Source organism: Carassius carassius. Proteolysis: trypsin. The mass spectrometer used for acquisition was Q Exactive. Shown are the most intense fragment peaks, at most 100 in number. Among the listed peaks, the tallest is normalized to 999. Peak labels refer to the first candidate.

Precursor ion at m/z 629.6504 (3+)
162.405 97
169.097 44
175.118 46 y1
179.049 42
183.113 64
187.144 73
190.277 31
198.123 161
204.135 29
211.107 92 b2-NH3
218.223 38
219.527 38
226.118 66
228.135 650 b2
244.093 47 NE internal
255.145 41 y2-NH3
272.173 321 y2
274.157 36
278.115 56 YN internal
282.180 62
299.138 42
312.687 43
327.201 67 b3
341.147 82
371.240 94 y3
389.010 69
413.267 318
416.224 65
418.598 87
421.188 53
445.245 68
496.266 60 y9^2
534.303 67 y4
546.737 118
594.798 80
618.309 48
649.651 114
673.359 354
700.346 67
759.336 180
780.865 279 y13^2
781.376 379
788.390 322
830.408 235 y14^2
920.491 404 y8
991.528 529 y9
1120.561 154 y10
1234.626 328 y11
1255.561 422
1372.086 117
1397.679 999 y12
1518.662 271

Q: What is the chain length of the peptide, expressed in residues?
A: The peptide has 16 residues.

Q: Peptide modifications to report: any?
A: The answer is no.

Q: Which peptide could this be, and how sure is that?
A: INVYYNEASGNKYVPR
ID confidence: 0.99
Runners-up: n/a

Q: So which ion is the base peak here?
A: m/z 1397.679 is identified as y12, representing the last 12 residues (YNEASGNKYVPR), charge 1+.

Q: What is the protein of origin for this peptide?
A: Tubulin beta chain (LOC113039845, A0A6P6J2G2, Carassius auratus), residues 47 to 62.

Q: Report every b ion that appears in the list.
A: b2 and b3.